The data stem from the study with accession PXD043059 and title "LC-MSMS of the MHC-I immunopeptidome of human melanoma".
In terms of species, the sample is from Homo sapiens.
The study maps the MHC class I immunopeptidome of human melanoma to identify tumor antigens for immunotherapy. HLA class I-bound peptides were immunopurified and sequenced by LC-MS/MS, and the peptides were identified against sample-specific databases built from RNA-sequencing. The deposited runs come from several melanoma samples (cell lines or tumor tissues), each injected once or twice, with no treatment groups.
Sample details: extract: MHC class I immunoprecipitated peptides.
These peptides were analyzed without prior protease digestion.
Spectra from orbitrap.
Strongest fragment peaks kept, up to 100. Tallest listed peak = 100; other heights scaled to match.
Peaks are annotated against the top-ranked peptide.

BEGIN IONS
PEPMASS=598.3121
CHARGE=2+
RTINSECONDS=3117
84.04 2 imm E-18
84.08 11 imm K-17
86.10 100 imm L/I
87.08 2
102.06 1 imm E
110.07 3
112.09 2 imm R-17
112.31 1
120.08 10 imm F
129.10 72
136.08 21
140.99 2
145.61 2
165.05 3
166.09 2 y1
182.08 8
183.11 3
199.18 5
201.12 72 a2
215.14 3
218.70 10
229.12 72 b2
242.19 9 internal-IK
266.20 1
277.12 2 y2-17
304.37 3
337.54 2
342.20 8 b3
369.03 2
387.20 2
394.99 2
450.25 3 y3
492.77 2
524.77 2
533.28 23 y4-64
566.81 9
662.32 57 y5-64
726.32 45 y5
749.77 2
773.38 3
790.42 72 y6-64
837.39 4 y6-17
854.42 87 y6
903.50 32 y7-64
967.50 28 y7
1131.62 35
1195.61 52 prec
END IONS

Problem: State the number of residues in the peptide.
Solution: Its length is 9 residues.

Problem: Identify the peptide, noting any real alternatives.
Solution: DLIKEM[Oxidation]RQF
P(correct): 0.99
Competing matches: none

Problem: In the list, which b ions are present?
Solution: b2 and b3.

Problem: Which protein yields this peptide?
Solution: Spermidine synthase (SRM, P19623), residues 215 to 223.

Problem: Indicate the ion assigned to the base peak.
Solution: m/z 86.10 represents imm L/I, namely the immonium ion of leucine or isoleucine.

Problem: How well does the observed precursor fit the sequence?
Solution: The expected m/z is 598.3106, making the error +2.5 ppm.